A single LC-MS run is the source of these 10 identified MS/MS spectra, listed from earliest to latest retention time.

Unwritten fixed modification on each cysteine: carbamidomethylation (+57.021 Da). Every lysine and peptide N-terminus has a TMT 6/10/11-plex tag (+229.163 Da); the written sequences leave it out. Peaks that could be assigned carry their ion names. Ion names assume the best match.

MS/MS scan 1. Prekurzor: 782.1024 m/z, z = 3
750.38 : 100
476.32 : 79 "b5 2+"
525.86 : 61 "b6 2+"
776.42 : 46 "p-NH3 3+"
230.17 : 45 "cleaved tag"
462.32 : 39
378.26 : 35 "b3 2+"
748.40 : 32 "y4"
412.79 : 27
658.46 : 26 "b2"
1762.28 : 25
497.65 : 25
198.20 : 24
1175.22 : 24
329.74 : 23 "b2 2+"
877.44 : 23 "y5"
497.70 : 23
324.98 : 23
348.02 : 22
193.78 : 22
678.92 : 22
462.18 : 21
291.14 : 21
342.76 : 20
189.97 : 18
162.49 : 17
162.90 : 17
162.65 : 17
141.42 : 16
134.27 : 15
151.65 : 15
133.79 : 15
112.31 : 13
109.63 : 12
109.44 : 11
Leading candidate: KAPPVVSDNTEDEQK - 0.90
Error: -1.6 ppm
Protein match: Protein phosphatase 6 regulatory subunit 2 (PPP6R2, A0ABI7YB02)

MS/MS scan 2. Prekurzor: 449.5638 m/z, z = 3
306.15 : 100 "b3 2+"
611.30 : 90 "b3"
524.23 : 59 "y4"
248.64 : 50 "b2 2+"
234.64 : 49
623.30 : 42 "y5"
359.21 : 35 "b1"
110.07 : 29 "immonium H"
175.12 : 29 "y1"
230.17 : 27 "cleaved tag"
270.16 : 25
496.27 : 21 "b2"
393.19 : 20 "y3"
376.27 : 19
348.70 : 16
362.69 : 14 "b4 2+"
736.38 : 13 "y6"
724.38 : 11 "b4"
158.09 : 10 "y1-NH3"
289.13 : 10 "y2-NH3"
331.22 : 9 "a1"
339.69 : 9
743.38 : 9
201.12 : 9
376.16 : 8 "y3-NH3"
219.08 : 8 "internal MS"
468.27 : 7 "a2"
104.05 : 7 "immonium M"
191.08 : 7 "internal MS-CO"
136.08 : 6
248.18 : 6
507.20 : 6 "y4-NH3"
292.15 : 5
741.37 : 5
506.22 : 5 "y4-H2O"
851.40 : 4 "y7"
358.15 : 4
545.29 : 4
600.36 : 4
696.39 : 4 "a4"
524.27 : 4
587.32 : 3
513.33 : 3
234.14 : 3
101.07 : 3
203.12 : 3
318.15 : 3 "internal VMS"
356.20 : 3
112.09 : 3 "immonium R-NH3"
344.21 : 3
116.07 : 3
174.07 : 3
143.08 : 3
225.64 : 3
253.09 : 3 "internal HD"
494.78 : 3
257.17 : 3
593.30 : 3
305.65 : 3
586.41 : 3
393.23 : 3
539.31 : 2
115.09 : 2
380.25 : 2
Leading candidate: EHDLVMSMR - 0.99
Error: +0.8 ppm
Protein match: Fatty acid synthase (FASN, A0ABI7YDG3)

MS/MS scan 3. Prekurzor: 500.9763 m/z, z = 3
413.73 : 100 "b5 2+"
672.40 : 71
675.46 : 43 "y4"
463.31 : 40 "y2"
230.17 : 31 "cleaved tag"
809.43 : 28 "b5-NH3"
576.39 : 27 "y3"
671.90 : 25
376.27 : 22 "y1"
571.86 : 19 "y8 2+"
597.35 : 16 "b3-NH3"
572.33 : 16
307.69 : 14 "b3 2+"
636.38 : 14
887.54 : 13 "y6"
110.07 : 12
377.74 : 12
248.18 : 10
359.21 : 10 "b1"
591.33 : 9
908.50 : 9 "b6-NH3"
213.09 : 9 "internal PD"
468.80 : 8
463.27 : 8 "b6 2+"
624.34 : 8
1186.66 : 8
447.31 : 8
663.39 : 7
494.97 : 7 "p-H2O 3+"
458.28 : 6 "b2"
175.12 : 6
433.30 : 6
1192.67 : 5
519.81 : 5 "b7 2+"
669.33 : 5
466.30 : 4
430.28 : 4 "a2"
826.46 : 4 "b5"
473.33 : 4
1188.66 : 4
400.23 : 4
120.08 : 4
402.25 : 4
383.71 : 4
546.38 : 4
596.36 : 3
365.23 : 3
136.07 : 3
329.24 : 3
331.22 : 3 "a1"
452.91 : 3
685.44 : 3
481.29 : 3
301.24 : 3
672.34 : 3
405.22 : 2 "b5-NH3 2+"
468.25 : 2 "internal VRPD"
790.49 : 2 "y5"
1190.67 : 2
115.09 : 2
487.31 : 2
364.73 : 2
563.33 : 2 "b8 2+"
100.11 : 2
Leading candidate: EVRPDVISK - 0.99
Error: -0.4 ppm
Protein match: Lipoyl synthase, mitochondrial (LIAS, A0ABI7YHY5)

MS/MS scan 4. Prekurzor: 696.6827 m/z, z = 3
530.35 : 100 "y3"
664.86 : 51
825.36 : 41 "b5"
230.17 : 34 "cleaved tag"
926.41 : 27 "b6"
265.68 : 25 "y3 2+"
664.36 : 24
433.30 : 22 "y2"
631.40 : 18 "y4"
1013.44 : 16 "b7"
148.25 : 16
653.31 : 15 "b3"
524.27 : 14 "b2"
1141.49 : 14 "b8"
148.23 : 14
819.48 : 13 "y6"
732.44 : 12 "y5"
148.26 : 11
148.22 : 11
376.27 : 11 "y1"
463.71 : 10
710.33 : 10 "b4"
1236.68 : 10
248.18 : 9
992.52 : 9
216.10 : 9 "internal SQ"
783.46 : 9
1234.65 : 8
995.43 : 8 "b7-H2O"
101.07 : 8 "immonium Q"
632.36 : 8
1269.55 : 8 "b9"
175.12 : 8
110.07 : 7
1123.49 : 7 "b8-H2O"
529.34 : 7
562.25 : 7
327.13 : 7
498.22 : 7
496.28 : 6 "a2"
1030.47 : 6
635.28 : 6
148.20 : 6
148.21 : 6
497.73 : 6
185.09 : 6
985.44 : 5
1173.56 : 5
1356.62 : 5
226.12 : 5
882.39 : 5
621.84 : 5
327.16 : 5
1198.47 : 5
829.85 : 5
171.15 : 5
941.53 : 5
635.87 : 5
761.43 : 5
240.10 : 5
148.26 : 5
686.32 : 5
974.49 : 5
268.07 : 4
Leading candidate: YMEGDTSQQSTTPGK - 0.99
Error: +0.8 ppm
Protein match: Sodium-dependent phosphate transport protein 2B (SLC34A2, A0ABI7XXQ9)

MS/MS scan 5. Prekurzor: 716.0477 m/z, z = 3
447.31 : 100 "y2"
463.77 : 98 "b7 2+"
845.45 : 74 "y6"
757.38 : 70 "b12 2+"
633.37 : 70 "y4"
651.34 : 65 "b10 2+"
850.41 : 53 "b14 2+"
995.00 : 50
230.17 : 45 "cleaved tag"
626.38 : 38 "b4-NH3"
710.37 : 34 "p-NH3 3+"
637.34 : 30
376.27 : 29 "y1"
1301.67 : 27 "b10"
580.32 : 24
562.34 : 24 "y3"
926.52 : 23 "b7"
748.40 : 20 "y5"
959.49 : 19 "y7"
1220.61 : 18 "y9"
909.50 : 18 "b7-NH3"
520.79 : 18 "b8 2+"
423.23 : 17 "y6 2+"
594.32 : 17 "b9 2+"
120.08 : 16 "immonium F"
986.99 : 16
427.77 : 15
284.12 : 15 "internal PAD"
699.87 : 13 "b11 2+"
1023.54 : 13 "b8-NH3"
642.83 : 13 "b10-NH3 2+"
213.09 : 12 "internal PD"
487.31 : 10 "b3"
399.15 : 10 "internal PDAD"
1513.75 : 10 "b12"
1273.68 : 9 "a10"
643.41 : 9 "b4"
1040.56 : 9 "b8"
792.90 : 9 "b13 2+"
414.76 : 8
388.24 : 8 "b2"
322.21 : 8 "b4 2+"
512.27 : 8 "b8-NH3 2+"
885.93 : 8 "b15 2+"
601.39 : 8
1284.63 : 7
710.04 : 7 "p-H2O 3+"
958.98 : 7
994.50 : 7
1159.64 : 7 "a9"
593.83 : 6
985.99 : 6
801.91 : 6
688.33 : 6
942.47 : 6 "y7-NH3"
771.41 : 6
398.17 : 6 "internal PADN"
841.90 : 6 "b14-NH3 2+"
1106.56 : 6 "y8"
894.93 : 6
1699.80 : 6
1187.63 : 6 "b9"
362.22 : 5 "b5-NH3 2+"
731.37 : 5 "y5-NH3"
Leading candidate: GTVRPADNFNPDADAK - 0.99
Error: -0.4 ppm
Protein match: Annexin (ANXA6, A0ABI7Y8N5)

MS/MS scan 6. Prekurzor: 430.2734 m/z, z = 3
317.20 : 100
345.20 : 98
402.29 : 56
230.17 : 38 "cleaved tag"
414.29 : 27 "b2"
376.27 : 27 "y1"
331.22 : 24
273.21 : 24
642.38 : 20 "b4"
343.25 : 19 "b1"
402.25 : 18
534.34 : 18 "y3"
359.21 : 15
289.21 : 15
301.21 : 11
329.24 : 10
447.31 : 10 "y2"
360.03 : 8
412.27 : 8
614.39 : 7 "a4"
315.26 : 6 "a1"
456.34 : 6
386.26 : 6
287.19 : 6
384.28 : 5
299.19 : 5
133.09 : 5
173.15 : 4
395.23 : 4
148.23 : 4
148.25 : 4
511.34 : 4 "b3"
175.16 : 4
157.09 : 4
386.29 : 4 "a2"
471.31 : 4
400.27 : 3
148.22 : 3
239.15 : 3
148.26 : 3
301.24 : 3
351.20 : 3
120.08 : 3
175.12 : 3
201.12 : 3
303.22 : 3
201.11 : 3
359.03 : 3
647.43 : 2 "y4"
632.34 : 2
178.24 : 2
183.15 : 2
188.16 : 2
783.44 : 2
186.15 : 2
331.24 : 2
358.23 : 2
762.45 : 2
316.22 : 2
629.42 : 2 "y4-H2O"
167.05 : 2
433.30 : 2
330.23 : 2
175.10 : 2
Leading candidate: LAPMLSAK - 0.99
Error: -0.5 ppm
Protein match: Transaldolase (TALDO1, A0ABI7W701)

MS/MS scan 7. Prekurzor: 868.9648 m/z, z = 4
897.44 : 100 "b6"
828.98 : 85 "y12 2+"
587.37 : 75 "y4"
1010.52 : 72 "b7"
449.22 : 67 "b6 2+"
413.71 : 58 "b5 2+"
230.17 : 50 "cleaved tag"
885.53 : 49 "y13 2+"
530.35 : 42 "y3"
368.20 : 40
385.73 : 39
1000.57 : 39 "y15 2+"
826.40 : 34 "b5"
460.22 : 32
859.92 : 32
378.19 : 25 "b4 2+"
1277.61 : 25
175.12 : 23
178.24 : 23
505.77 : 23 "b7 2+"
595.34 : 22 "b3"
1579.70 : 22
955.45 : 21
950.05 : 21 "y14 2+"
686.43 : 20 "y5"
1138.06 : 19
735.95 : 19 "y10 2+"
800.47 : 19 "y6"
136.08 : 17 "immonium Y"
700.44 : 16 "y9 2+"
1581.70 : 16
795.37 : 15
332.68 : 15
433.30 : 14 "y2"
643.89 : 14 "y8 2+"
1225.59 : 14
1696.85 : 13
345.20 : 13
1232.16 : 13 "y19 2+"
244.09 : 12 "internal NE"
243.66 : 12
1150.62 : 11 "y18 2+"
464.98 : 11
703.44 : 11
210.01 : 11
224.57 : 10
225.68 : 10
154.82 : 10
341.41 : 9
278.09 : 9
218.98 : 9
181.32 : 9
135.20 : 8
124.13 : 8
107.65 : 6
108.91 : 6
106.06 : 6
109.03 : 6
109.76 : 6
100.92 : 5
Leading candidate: HIDCAAIYGNETEIGEALKENVGPGK - 0.99
Error: +0.7 ppm
Protein match: Aldo-keto reductase family 1 member A1 (AKR1A1, A0ABI8A098)

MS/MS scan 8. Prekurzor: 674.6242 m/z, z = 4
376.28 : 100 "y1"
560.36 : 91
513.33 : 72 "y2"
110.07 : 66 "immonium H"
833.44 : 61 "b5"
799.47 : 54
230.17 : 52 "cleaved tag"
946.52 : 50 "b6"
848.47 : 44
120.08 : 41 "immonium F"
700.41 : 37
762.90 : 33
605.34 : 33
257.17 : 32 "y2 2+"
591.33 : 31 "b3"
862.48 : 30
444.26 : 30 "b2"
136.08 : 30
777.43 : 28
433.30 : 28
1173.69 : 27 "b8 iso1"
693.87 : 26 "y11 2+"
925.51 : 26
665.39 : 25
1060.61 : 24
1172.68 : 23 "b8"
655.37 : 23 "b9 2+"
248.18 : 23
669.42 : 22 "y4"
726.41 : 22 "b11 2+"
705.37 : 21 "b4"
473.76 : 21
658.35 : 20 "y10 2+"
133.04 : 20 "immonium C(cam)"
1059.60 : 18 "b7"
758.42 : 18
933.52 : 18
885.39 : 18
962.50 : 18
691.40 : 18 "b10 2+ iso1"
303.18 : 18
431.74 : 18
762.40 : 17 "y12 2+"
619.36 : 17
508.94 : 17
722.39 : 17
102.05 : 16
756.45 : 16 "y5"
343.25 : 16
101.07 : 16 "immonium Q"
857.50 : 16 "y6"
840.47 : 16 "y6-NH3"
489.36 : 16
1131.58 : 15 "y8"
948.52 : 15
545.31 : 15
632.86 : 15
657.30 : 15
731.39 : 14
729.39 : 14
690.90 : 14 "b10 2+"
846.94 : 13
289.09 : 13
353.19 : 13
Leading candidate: DVFNQLLIHAALNCTSGVHK - 0.99
Error: -0.2 ppm
Protein match: Tetratricopeptide repeat protein 38 (TTC38, A0ABI8A2Z4)

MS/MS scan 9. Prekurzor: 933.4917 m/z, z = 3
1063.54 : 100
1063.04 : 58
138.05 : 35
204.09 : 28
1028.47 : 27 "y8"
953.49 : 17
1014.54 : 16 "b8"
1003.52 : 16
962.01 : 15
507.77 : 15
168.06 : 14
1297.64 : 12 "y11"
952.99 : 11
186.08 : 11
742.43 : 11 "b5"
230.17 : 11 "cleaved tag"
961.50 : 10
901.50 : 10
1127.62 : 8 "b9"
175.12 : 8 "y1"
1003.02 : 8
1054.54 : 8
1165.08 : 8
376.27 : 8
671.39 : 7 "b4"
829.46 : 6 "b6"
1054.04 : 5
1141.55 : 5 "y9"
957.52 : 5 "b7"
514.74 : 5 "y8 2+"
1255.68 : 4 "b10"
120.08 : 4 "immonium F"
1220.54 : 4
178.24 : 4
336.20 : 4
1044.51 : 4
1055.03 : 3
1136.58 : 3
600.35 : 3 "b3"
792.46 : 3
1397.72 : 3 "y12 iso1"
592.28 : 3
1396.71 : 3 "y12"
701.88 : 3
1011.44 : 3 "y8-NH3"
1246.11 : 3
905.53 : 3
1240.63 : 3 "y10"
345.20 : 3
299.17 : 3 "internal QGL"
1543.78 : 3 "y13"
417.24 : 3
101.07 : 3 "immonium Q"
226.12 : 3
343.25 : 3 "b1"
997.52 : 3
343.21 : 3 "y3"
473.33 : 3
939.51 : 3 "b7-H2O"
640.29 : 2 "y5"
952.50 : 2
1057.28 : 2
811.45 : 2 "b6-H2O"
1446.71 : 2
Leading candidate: IQEAASQGLQFVGVIPQYHCPAR - 0.99
Error: -0.1 ppm
Protein match: Raftlin, lipid raft linker 1 (RFTN1, A0ABI7YLI6)

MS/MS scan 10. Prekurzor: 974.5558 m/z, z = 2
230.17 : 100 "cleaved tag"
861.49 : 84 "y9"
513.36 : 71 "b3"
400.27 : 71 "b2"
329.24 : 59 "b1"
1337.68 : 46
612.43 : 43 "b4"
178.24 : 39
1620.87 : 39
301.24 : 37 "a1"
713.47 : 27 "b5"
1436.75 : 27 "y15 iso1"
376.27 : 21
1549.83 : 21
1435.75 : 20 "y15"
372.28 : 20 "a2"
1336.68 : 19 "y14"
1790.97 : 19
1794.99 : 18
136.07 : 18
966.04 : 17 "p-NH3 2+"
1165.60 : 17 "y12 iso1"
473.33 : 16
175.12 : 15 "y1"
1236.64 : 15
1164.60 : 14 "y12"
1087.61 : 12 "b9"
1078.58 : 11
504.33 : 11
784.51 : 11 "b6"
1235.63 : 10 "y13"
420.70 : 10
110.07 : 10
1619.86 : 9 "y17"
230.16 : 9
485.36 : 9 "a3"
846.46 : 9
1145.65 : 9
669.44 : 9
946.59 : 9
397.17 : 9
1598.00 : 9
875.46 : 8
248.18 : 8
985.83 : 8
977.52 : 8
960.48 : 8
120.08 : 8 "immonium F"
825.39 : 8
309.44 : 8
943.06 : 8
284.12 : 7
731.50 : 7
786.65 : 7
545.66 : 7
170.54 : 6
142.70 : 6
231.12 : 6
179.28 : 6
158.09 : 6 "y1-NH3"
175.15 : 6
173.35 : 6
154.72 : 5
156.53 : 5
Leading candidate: VALVTASTDGIGFAIAGR - 0.90
Error: -1.1 ppm
Protein match: Dehydrogenase/reductase SDR family member 4 (LOC101098145, A0ABI7ZW35)

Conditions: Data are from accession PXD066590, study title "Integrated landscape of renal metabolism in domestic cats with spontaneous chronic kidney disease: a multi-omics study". The sample was taken from Felis catus. Experimental condition: material: kidney cortex. Digestion enzyme: trypsin. MS/MS acquired on Orbitrap Fusion Lumos.